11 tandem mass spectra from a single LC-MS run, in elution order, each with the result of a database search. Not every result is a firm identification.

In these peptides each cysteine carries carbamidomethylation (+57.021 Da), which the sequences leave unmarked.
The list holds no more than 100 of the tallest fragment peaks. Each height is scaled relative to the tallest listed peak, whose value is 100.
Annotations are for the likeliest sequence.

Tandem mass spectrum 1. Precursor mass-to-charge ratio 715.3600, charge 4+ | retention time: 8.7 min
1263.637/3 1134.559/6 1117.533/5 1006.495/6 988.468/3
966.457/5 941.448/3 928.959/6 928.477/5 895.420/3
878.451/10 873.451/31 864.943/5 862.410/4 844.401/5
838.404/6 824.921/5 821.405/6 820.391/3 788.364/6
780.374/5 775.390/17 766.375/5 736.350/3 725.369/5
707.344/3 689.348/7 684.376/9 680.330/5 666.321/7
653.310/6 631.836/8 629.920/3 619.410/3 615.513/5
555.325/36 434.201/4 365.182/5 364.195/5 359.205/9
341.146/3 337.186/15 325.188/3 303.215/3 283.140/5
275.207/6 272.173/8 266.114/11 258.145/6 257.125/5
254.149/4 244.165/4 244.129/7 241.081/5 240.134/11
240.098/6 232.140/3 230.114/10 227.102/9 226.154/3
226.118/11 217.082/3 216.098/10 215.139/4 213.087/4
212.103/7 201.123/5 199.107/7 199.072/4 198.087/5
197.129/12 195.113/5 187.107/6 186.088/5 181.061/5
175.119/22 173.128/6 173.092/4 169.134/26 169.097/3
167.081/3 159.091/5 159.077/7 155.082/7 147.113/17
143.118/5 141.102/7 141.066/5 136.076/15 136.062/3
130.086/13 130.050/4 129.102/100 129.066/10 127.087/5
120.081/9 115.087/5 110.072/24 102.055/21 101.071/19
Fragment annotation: 175.12: y1 +R, 272.17: y2 +P, 359.21: y3 +S, 555.33: y5 +PV, 684.38: y6 +E, 878.45: y8 +GH, 1134.56: y10 +QQ, 631.84: y11^2+ +K, 689.35: y12^2+ +D, 775.39: y14^2+ +TA, 824.92: y15^2+ +V, 873.45: y16^2+ +P, 186.09: b2 +QG, 283.14: b3 +P, 1117.53: y10-NH3, 864.94: y16-NH3^2+, 928.48: y17-H2O^2+, 928.96: y17-NH3^2+, 266.11: b3-NH3, 364.20: b4-H2O, 365.18: b4-NH3, 666.32: b7-H2O, 838.40: b9-H2O, 966.46: b10-H2O, 101.07: a1, 254.15: internal-GPV, 325.19: internal-QPV, 102.06: imm. E, 110.07: imm. H
Call: QGPVSQSATQQPVTADKQQGHEPVSPR picked at isotope +1 (85%)

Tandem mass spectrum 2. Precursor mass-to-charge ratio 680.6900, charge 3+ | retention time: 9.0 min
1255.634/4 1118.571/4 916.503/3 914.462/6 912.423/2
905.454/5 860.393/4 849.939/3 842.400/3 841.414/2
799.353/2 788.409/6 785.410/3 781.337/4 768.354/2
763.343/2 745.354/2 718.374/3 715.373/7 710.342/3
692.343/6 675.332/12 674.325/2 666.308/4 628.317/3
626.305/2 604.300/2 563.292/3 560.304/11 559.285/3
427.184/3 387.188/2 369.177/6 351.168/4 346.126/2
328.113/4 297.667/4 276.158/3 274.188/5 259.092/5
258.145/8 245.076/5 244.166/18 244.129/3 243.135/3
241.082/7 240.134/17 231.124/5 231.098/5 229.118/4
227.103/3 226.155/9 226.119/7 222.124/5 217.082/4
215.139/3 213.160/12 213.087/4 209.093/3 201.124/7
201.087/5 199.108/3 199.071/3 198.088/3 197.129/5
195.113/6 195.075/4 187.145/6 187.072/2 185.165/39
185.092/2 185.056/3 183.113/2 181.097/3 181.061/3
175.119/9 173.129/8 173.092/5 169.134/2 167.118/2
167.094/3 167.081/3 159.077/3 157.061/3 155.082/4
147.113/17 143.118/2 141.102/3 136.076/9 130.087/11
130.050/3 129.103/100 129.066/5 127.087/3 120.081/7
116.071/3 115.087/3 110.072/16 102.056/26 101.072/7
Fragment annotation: 147.11: y1 +K, 276.16: y2 +E, 560.30: y5 +GNL, 675.33: y6 +N[+0.9840], 788.41: y7 +L, 916.50: y8 +K, 1118.57: y10 +SD, 1255.63: y11 +H, 628.32: y11^2+, 785.41: y14^2+ +SVK, 849.94: y15^2+ +E, 914.46: y16^2+ +E, 213.16: b2 +LV, 129.10: y1-H2O, 130.09: y1-NH3, 258.15: y2-H2O, 243.14: y4-H2O^2+, 841.41: y15-NH3^2+, 905.45: y16-H2O^2+, 185.17: a2, 328.11: internal-EES-H2O, 346.13: internal-EES, 102.06: imm. E, 110.07: imm. H
Call: LVEESVKHSDKLN[+0.9840]GNLEK (98%)
Precursor error: -2.6 ppm

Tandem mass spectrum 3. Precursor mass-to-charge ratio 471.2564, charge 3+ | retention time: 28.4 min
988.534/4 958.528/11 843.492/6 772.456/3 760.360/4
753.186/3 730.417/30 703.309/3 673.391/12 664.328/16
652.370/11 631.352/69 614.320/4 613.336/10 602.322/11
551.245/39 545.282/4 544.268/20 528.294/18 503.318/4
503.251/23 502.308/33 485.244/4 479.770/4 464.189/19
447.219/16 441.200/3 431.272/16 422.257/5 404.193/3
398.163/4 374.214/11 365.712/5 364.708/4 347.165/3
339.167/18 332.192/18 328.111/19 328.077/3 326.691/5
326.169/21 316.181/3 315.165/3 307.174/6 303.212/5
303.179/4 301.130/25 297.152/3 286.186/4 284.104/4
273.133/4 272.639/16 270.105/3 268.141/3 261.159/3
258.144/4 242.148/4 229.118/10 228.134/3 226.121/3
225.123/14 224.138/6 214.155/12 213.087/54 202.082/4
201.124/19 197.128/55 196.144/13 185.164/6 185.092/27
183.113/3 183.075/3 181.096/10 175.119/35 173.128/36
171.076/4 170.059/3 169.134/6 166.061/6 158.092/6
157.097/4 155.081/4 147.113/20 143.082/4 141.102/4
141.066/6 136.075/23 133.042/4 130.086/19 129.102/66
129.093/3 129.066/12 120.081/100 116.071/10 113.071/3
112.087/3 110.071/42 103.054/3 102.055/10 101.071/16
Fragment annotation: 147.11: y1 +K, 303.21: y2 +R, 431.27: y3 +Q, 502.31: y4 +A, 631.35: y5 +E, 316.18: y5^2+, 730.42: y6 +V, 365.71: y6^2+, 843.49: y7 +L, 422.26: y7^2+, 958.53: y8 +D, 479.77: y8^2+, 528.29: y9^2+ +P, 242.15: b2 +QL, 129.10: y1-H2O, 130.09: y1-NH3, 286.19: y2-NH3, 613.34: y5-H2O, 614.32: y5-NH3, 307.17: y5-H2O^2+, 224.14: b2-H2O, 225.12: b2-NH3, 339.17: b3-H2O, 551.25: b5-H2O, 664.33: b6-H2O, 101.07: a1, 214.16: a2, 326.17: internal-LDP, 328.11: internal-DPD, 441.20: internal-LDPD, 485.24: internal-EAQR, 102.06: imm. E, 112.09: imm. R-NH3
Call: QLDPDLVEAQRK (99%)
Precursor error: +0.5 ppm

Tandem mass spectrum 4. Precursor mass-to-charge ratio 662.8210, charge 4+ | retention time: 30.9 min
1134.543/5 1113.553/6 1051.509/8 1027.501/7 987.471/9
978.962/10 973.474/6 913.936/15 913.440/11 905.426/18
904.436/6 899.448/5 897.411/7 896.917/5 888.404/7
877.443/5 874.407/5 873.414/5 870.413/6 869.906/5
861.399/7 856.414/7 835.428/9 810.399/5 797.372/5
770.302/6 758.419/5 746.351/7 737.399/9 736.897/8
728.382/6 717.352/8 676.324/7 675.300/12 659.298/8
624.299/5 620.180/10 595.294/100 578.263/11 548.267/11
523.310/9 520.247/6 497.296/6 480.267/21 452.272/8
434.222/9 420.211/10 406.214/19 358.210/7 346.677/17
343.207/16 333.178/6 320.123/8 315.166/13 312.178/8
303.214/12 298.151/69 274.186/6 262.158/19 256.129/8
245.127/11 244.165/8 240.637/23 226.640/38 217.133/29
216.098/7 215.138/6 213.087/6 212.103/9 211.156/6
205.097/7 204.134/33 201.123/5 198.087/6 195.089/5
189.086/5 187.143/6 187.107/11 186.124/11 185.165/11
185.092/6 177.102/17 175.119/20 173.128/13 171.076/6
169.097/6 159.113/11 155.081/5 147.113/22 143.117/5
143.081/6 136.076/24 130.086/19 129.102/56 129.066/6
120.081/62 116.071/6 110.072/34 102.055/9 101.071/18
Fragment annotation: 147.11: y1 +K, 204.13: y2 +G, 333.18: y3 +E, 434.22: y4 +T, 548.27: y5 +N, 676.32: y6 +Q, 869.91: y14^2+, 905.43: y15^2+ +A, 978.96: y16^2+ +F, 343.21: b3 +RVS, 480.27: b4 +H, 240.64: b4^2+, 595.29: b5 +D, 298.15: b5^2+, 346.68: b6^2+ +P, 420.21: b7^2+ +F, 856.41: b14^2+, 913.44: b15^2+ +N, 129.10: y1-H2O, 130.09: y1-NH3, 186.12: y2-H2O, 187.11: y2-NH3, 315.17: y3-H2O, 659.30: y6-NH3, 797.37: y13-NH3^2+, 861.40: y14-NH3^2+, 896.92: y15-NH3^2+, 120.08: b2-NH3^2+, 578.26: b5-NH3, 904.44: b15-H2O^2+, 452.27: a4, 185.09: internal-DP-CO, 198.09: internal-NT-H2O, 213.09: internal-DP, 216.10: internal-NT, 217.13: internal-PF-CO, 245.13: internal-PF, 728.38: internal-PFAQQR, 101.07: imm. Q, 102.06: imm. E, 110.07: imm. H, 136.08: imm. Y, 870.41: y14^2+ isotope, 897.41: y15-NH3^2+ isotope, 913.94: b15^2+ isotope
Call: RVSHDPFAQQRPYENFQNTEGK (99%)
Precursor error: +0.8 ppm

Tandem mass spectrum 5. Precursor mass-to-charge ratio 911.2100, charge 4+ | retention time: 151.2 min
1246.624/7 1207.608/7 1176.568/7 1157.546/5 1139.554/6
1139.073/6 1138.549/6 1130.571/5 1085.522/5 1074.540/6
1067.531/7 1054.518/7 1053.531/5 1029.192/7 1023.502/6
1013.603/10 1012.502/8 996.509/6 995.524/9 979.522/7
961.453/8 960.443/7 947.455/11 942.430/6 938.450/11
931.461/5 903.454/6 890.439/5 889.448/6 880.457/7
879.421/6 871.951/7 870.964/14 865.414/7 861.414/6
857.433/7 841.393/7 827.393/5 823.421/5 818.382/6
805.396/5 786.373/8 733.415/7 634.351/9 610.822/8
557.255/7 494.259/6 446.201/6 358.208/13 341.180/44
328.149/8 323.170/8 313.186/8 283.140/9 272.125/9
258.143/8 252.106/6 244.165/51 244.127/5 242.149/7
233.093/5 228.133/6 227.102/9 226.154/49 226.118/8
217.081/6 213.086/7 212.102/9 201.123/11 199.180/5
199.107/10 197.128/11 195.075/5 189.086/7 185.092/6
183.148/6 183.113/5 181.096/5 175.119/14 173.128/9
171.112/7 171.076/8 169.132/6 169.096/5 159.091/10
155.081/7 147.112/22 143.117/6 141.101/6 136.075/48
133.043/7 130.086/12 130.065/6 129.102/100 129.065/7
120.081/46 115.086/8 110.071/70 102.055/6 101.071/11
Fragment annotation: 147.11: y1 +K, 244.17: y2 +P, 358.21: y3 +N, 634.35: y5 +YL, 733.42: y6 +V, 879.42: y16^2+, 1139.07: y21^2+, 1207.61: y22^2+ +H, 805.40: y22^3+, 1029.19: y28^3+, 1067.53: y29^3+ +D, 217.08: b2 +TD, 557.26: b5 +PKD, 129.10: y1-H2O, 130.09: y1-NH3, 226.15: y2-H2O, 341.18: y3-NH3, 827.39: y15-NH3^2+, 1130.57: y21-NH3^2+, 189.09: a2, 252.11: internal-HGG, 283.14: internal-PAN, 446.20: internal-PANY, 110.07: imm. H, 136.08: imm. Y
Call: TDPKDPANYILHAVLVHSGDN[+0.9840]HGGHYVVYLNPK (50%); else TDPKDPAN[+0.9840]YILHAVLVHSGDNHGGHYVVYLNPK (35%)

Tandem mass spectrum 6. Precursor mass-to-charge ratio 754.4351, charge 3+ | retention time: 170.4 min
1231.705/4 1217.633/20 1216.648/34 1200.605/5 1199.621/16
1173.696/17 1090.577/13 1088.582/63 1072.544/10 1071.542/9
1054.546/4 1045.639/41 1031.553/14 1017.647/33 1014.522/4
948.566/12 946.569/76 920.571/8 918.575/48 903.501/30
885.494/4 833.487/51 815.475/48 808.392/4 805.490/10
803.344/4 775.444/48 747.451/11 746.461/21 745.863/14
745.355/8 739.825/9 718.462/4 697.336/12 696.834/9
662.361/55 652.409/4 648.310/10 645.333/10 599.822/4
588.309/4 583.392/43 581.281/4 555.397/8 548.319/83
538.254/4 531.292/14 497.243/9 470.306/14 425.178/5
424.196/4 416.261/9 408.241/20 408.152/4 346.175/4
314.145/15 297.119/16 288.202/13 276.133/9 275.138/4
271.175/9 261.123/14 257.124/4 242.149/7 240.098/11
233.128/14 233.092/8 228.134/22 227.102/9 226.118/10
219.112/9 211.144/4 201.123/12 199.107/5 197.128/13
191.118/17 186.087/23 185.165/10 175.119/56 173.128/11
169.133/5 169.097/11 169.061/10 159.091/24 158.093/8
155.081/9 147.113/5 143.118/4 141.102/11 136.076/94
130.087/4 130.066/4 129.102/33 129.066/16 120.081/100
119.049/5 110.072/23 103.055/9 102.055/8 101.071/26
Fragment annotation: 175.12: y1 +R, 288.20: y2 +L, 548.32: y4 +PY, 662.36: y5 +N, 775.44: y6 +L, 903.50: y7 +Q, 1031.55: y8 +Q, 1088.58: y9 +G, 1216.65: y10 +Q, 470.31: b4, 583.39: b5 +L, 746.46: b6 +Y, 833.49: b7 +S, 946.57: b8 +L, 1045.64: b9 +V, 1173.70: b10 +Q, 158.09: y1-NH3, 271.18: y2-NH3, 531.29: y4-NH3, 645.33: y5-NH3, 1199.62: y10-NH3, 815.48: b7-H2O, 408.24: b7-H2O^2+, 555.40: a5, 718.46: a6, 805.49: a7, 918.58: a8, 1017.65: a9, 173.13: internal-TV-CO, 186.09: internal-QG, 201.12: internal-TV, 228.13: internal-VQ, 233.13: internal-PY-CO, 242.15: internal-QL, 257.12: internal-QQ, 261.12: internal-PY, 314.15: internal-QGQ, 101.07: imm. Q, 136.08: imm. Y
Call: RITVLYSLVQGQQLNPYLR (90%)
Precursor error: +6.3 ppm

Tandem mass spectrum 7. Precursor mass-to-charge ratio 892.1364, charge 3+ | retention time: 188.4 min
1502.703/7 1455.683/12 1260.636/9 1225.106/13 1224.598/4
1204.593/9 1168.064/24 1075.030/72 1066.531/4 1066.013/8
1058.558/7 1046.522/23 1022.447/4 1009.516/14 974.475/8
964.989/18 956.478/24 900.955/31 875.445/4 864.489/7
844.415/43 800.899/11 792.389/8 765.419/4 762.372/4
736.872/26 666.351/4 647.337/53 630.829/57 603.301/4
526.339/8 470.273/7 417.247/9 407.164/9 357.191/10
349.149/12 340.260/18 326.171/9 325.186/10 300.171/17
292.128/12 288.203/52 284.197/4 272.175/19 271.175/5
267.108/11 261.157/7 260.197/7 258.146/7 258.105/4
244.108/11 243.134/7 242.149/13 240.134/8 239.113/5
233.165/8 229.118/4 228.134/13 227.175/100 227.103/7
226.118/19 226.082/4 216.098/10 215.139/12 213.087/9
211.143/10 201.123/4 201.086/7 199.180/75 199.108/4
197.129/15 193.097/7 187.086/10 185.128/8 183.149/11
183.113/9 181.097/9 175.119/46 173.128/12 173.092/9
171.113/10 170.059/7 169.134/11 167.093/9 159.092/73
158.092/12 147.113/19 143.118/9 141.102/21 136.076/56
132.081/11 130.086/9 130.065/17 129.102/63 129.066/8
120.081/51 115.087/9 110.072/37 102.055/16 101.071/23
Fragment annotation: 175.12: y1 +R, 288.20: y2 +L, 417.25: y3 +E, 647.34: y5 +TE, 762.37: y6 +D, 875.45: y7 +L, 630.83: y11^2+, 736.87: y13^2+ +PD, 800.90: y14^2+ +Q, 844.42: y15^2+ +S, 900.96: y16^2+ +L, 964.99: y17^2+ +Q, 1046.52: y18^2+ +Y, 1075.03: y19^2+ +G, 1168.06: y20^2+ +W, 1224.60: y21^2+ +L, 227.18: b2 +LL, 340.26: b3 +L, 526.34: b4 +W, 158.09: y1-NH3, 271.18: y2-NH3, 792.39: y14-NH3^2+, 956.48: y17-NH3^2+, 1066.01: y19-H2O^2+, 199.18: a2, 173.13: internal-LS-CO, 183.11: internal-LS-H2O, 201.12: internal-LS, 213.09: internal-PD, 215.14: internal-EL-CO, 216.10: internal-SQ, 226.12: internal-QP, 229.12: internal-LD, 242.15: internal-QL, 243.13: internal-EL, 244.11: internal-WG, 272.18: internal-LW-CO, 292.13: internal-YQ, 300.17: internal-LW, 349.15: internal-GYQ, 357.19: internal-LWG, 470.27: internal-LLWG, 101.07: imm. Q, 102.06: imm. E, 136.08: imm. Y, 159.09: imm. W
Call: LLLWGYQLSQPDAASRLDTEELR (99%)
Precursor error: +4.2 ppm

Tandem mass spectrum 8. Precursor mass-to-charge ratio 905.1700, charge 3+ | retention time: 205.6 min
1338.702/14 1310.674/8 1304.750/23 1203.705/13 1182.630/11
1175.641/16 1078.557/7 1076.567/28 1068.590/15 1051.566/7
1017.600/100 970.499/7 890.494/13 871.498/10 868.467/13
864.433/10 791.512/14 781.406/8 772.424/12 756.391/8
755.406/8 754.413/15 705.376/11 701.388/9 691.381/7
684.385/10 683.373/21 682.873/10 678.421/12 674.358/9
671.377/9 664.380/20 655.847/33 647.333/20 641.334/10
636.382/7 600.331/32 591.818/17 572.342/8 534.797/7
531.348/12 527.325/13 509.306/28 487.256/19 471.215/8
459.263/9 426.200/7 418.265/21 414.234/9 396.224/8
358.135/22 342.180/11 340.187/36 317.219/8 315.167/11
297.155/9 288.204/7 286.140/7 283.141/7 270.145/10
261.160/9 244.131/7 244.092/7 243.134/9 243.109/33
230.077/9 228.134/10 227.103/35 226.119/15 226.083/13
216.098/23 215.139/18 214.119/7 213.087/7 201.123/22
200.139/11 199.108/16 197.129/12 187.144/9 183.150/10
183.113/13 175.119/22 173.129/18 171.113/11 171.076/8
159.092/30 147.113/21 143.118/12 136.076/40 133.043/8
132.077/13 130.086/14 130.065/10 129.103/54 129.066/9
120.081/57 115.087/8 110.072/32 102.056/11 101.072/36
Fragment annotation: 147.11: y1 +K, 317.22: y3 +AV, 418.27: y4 +T, 531.35: y5 +L, 678.42: y6 +F, 791.51: y7 +L, 1017.60: y9 +PE, 509.31: y9^2+, 1203.71: y11 +SV, 1304.75: y12 +T, 171.11: b2 +LG, 286.14: b3 +D, 414.23: b4 +K, 527.33: b5 +I, 664.38: b6 +H, 868.47: b8 +GF, 1068.59: b10 +TV, 534.80: b10^2+, 1182.63: b11 +N, 591.82: b11^2+, 1310.67: b12 +Q, 655.85: b12^2+, 705.38: b13^2+ +V, 129.10: y1-H2O, 130.09: y1-NH3, 201.12: y4-NH3^2+, 396.22: b4-H2O, 199.11: b4-NH3^2+, 1051.57: b10-NH3, 647.33: b12-NH3^2+, 143.12: a2, 636.38: a6, 297.16: internal-TVN-H2O, 315.17: internal-TVN, 340.19: internal-PEL, 342.18: internal-VNQ, 487.26: internal-PELF, 701.39: internal-PELFLT, 101.07: imm. Q, 102.06: imm. E, 110.07: imm. H, 120.08: imm. F
Call: LGDKIHGFTVNQVTSVPELFLTAVK (99%)
Precursor error: +1.1 ppm

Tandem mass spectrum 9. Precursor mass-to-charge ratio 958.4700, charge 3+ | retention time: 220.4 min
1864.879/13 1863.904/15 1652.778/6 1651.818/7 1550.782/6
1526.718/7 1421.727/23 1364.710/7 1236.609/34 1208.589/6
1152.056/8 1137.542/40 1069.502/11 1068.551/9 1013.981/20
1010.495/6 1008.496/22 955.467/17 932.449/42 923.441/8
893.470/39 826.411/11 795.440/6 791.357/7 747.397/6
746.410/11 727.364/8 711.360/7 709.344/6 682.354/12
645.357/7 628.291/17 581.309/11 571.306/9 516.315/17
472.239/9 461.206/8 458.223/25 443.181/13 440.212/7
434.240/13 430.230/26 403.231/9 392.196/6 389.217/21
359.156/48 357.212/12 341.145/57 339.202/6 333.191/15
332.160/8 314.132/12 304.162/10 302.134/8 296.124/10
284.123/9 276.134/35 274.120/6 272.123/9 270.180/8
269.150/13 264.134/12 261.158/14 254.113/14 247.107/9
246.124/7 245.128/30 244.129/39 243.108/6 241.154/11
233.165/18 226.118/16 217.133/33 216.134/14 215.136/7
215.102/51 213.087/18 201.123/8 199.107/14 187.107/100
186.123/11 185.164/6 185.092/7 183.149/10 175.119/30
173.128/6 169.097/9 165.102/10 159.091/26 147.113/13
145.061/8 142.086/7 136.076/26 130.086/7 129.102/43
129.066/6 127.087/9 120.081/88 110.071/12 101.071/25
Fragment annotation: 175.12: y1 +R, 304.16: y2 +E, 403.23: y3 +V, 516.32: y4 +L, 645.36: y5 +E, 746.41: y6 +T, 893.47: y7 +F, 1008.50: y8 +D, 1137.54: y9 +E, 1236.61: y10 +V, 1364.71: y11 +K, 1421.73: y12 +G, 711.36: y12^2+, 1550.78: y13 +E, 1651.82: y14 +T, 826.41: y14^2+, 1863.90: y16 +PD, 932.45: y16^2+, 1013.98: y17^2+ +Y, 215.10: b2 +DV, 302.13: b3 +S, 359.16: b4 +G, 458.22: b5 +V, 571.31: b6 +L, 1864.88: b17, 923.44: y16-H2O^2+, 1069.50: y18-NH3^2+, 284.12: b3-H2O, 341.15: b4-H2O, 440.21: b5-H2O, 187.11: a2, 430.23: a5, 145.06: internal-SG, 185.09: internal-PD-CO, 186.12: internal-GK, 213.09: internal-PD, 226.12: internal-VSG-H2O, 233.17: internal-LF-CO, 244.13: internal-VSG, 261.16: internal-LF, 270.18: internal-GVL, 276.13: internal-FQ, 296.12: internal-PDT-H2O, 314.13: internal-PDT, 339.20: internal-KVE-H2O, 357.21: internal-KVE, 389.22: internal-LFQ, 472.24: internal-KVED, 628.29: internal-PDTEGK, 101.07: imm. Q, 120.08: imm. F, 136.08: imm. Y
Call: DVSGVLFQYPDTEGKVEDFTELVER picked at isotope +1 (80%); else DVSGVLFQ[+0.9840]YPDTEGKVEDFTELVER (10%)

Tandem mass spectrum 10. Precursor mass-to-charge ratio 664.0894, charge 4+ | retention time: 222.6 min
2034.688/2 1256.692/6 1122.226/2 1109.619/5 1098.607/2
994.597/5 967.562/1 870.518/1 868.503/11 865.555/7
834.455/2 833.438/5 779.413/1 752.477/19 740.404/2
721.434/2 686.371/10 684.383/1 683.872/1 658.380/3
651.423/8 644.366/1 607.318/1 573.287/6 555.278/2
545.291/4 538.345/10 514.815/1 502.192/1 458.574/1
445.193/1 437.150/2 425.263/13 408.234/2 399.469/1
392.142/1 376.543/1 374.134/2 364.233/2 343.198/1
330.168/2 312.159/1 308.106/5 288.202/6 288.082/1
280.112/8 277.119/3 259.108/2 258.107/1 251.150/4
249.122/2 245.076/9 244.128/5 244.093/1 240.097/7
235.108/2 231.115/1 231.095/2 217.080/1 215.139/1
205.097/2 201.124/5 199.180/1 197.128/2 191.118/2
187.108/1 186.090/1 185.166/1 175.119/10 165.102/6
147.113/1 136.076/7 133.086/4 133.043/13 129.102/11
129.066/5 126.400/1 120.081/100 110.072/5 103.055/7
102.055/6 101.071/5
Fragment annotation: 175.12: y1 +R, 288.20: y2 +L, 425.26: y3 +H, 538.35: y4 +L, 651.42: y5 +L, 752.48: y6 +T, 865.56: y7 +L, 994.60: y8 +E, 1109.62: y9 +D, 1256.69: y10 +F, 244.13: b2 +KD, 573.29: b5 +TEV, 686.37: b6 +L, 833.44: b7 +F, 408.23: y3-NH3, 683.87: y11-H2O^2+, 555.28: b5-H2O, 545.29: a5, 197.13: internal-LT-H2O, 215.14: internal-LT, 217.08: internal-DT, 231.10: internal-TE, 240.10: internal-EQ-H2O, 245.08: internal-DE, 249.12: internal-FE-CO, 251.15: internal-LH, 258.11: internal-EQ, 259.11: internal-FE-H2O, 277.12: internal-FE, 280.11: internal-FC-CO, 308.11: internal-FC, 364.23: internal-LLH, 374.13: internal-FDE-H2O, 392.14: internal-FDE, 437.15: internal-CFE, 445.19: internal-DTEV, 101.07: imm. Q, 102.06: imm. E, 110.07: imm. H, 120.08: imm. F, 133.04: imm. C(cam)
Call: KDTEVLFCFEQFDELTLLHLR (99%)
Precursor error: +1.0 ppm

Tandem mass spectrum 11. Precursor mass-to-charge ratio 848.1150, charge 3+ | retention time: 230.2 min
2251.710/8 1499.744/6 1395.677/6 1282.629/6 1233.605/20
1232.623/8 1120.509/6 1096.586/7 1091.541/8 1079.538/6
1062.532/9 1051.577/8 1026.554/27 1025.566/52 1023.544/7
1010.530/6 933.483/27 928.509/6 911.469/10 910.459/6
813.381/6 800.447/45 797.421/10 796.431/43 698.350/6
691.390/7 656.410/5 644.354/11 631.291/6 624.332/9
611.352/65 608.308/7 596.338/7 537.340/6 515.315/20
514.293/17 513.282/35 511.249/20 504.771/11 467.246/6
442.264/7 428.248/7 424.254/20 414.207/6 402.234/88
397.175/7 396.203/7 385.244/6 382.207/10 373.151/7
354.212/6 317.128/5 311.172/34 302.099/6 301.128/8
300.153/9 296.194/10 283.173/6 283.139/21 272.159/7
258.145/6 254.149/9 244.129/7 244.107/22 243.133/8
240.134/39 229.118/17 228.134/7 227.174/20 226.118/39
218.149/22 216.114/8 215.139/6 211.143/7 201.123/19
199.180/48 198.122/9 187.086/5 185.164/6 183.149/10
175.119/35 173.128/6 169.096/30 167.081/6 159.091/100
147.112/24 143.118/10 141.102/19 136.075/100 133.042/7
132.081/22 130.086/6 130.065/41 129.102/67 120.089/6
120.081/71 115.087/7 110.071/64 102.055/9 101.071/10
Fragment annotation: 147.11: y1 +K, 218.15: y2 +A, 402.23: y4 +PS, 515.32: y5 +L, 644.35: y6 +E, 800.45: y8 +GV, 928.51: y9 +Q, 1025.57: y10 +P, 513.28: y10^2+, 1096.59: y11 +A, 1079.54: y20^2+, 227.17: b2 +LL, 385.24: b4 +SA, 129.10: y1-H2O, 130.09: y1-NH3, 201.12: y2-NH3, 911.47: y9-NH3, 504.77: y10-NH3^2+, 296.19: b3-H2O, 537.34: b6-H2O, 1499.74: b14-H2O, 199.18: a2, 254.15: internal-LSA-H2O, 272.16: internal-LSA, 283.14: internal-PQG, 317.13: internal-CVG, 373.15: internal-GWE, 382.21: internal-PQGV, 511.25: internal-PQGVE, 624.33: internal-PQGVEL, 101.07: imm. Q, 102.06: imm. E, 120.08: imm. F, 133.04: imm. C(cam), 159.09: imm. W
Call: LLSALGLFCVGWEAPQGVELPSAK (90%)
Precursor error: -2.7 ppm

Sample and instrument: Taxonomy: Homo sapiens. Conditions of this sample: strain: ZR-75-1; material: cultured breast cancer cells; health: breast carcinoma cell line; method: label-free LC-MS/MS, Q Exactive. Proteins were proteolysed with trypsin. Fragmentation by HCD.